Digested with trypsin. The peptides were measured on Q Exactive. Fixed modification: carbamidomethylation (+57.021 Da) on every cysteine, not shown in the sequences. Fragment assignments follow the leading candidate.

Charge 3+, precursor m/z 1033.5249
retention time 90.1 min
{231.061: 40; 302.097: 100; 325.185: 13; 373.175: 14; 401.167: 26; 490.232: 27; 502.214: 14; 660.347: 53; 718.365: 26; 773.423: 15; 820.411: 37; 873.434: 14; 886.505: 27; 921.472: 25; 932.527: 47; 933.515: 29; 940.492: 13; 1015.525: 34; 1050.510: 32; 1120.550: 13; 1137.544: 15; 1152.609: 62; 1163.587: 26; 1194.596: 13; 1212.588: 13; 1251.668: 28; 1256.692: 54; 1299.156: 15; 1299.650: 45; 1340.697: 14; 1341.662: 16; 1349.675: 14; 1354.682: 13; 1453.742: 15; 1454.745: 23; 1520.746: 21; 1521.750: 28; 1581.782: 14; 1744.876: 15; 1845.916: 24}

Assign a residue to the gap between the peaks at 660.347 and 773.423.
The two peaks differ by 113.076; this matches leucine or isoleucine (L/I), residue mass 113.084.

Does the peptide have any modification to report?
No, nothing to report.

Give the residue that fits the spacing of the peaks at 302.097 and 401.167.
gap=99.070; residue=valine (V); residue mass=99.068

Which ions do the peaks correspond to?
490.23 = y4 | 660.35 = y6 +GI | 773.42 = y7 +L | 886.51 = y8 +L | 1152.61 = y10 +HE | 1251.67 = y11 +V | 1453.74 = y13 +AM | 1581.78 = y14 +Q | 1744.88 = y15 +Y | 1845.92 = y16 +T | 1137.54 = y19(2+) +NQW | 1299.16 = y22(2+) +PIL | 1349.68 = y23(2+) +T | 231.06 = b2 +DD | 302.10 = b3 +A | 401.17 = b4 +V | 502.21 = b5 +T | 1354.68 = b12 | 718.37 = y13-H2O(2+) | 1340.70 = y23-H2O(2+) | 921.47 = b9-H2O | 1050.51 = b10-NH3 | 1299.65 = y22(2+) isotope | 1454.75 = y13 isotope

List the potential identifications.
DDAVTPILNQWTYQAMVHELLGISNNR (confidence 90%)